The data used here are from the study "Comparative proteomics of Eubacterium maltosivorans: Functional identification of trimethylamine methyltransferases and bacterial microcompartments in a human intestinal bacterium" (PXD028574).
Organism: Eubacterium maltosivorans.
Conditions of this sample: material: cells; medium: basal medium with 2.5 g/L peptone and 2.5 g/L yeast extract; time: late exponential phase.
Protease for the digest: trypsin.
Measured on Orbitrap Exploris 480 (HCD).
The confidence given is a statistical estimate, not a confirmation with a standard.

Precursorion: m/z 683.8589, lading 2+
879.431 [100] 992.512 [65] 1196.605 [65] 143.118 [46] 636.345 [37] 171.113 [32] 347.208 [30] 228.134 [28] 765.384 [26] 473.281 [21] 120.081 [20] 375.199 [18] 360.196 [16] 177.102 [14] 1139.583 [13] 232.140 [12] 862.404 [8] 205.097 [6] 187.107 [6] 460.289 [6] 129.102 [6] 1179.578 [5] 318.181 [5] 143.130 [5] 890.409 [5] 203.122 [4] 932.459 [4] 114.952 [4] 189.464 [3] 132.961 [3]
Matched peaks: 120.081 immonium F, 143.118 a2, 171.113 b2, 177.102 internal-GF-CO, 205.097 internal-GF, 228.134 b3, 232.140 y2, 318.181 internal-GFI, 347.208 a4, 360.196 y3, 375.199 b4, 473.281 y4, 636.345 y5, 765.384 y6, 862.404 y7-NH3, 879.431 y7, 992.512 y8, 1139.583 y9, 1179.578 y10-NH3, 1196.605 y10
Proposed peptide: AVGFINEYLQGR [99%]
Elemental formula: C62H95N17O18 | Calculated mass: 1365.7041 Da | Error: -0.6 ppm | Share of listed intensity explained: 93% | Backbone bonds with an ion: 9 of 11 | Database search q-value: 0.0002 | Source protein: 4Fe-4S dicluster domain-containing protein (CPZ25_006590, A0A4P9C6H4) | Species: Eubacterium maltosivorans | Measured neutral mass: 1365.703 Da